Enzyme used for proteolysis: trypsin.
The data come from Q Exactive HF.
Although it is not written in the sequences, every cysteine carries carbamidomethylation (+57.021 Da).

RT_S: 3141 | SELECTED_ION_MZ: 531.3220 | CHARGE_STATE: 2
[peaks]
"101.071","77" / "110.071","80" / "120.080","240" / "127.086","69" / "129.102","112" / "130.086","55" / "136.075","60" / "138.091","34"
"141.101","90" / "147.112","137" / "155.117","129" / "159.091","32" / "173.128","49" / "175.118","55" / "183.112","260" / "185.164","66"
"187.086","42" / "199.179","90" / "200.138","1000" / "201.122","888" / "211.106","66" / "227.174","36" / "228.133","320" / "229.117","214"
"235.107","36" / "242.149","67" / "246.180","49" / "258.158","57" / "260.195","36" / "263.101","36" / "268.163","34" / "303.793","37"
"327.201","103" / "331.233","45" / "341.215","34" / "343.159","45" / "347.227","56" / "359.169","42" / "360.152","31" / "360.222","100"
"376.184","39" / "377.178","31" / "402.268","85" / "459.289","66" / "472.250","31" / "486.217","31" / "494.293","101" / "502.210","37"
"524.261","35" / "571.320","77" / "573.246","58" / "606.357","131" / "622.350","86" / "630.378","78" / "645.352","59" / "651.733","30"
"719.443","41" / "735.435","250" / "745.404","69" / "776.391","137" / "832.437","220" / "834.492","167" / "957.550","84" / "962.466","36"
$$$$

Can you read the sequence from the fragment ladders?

From precursor m/z 531.3220 and charge 2+, the neutral mass comes to 1060.629 Da.

y fragments, read from the C-terminus, starting with one water and one proton (19.018):
y1 147.112: +128.094 = K
y2 246.180: +99.068 = V
y3 347.227: +101.047 = T
y4 494.293: +147.066 = F
y5 622.350: +128.057 = Q
y6 735.435: +113.085 = L/I
Remainder from the last y ion to MH+: 326.20 = a gap that this step does not resolve

We read the b series from the N-terminus, starting from a proton (1.007):
b2 228.133: +227.126 = tentatively A + R, or L/I + N, or Q + V, order unknown
b3 327.201: +99.068 = V

So far the sequence reads [227.126]VLQFTVK, with masses in place of the unread parts. Read L as L or I.

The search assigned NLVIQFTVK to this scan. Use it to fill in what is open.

227.126: NL, 227.127 by calculation
The peptide's calculated mass is 1060.628 Da.

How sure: high
Peak assignments: a2 = 200.138; b2 = 228.133; y6 = 735.435; F immonium = 120.080; y1 = 147.112; y1-H2O = 129.102; b3 = 327.201; y4 = 494.293; y5 = 622.350; Q immonium = 101.071; b2-NH3 = 211.106; y3 = 347.227; y1-NH3 = 130.086; y2 = 246.180; internal QFT-H2O = 359.169; internal VIQ = 341.215; internal QFT = 377.178